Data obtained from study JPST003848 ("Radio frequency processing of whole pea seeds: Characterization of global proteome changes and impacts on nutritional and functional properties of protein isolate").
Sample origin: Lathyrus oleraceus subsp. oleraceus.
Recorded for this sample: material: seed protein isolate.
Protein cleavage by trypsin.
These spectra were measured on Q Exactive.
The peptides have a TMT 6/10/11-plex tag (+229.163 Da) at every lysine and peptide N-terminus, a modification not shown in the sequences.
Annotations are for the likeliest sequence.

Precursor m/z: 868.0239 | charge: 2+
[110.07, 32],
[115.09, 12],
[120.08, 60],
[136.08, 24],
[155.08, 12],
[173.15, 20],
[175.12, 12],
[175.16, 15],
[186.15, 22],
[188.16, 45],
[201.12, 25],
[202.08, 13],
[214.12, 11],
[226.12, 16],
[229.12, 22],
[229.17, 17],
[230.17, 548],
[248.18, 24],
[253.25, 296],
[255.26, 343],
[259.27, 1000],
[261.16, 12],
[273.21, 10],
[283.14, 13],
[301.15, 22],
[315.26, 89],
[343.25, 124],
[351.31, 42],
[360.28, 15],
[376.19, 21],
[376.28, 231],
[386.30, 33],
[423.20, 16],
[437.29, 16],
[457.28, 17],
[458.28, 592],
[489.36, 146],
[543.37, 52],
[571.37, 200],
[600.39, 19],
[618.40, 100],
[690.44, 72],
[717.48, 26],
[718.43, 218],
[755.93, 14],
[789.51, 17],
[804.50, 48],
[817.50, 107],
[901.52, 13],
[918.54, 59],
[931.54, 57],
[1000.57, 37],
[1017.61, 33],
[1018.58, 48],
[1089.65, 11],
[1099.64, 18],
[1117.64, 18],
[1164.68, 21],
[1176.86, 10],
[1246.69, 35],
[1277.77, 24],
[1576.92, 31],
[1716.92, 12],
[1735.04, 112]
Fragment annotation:
376.28	y(1)+ +K
489.36	y(2)+ +I
618.40	y(3)+ +E
717.48	y(4)+ +V
804.50	y(5)+ +S
918.54	y(6)+ +N
1017.61	y(7)+ +V
1164.68	y(8)+ +F
1277.77	y(9)+ +I
343.25	b(1)+ +L
458.28	b(2)+ +D
571.37	b(3)+ +I
718.43	b(4)+ +F
817.50	b(5)+ +V
931.54	b(6)+ +N
1018.58	b(7)+ +S
1117.64	b(8)+ +V
1246.69	b(9)+ +E
600.39	y(3)-H2O+
901.52	y(6)-NH3+
1000.57	b(7)-H2O+
1099.64	b(8)-H2O+
315.26	a(1)+
543.37	a(3)+
690.44	a(4)+
789.51	a(5)+
1089.65	a(8)+
1735.04	parent+
201.12	internal DI-CO
202.08	internal NS
214.12	internal VN
229.12	internal DI
261.16	internal IF
283.14	internal VNS-H2O
301.15	internal VNS
376.19	internal DIF
120.08	F immonium
230.17	whole tag
Top candidate: LDIFVNSVEIK
Match probability: 0.99
Molecular formula: C75[13C]8H137N15[15N]2O22
Calculated mass: 1734.0333 Da
Intensity explained: 61%
Bonds covered: 10 of 10
Specificity: one end was not made by the enzyme
Order not fixed by the main ion series: none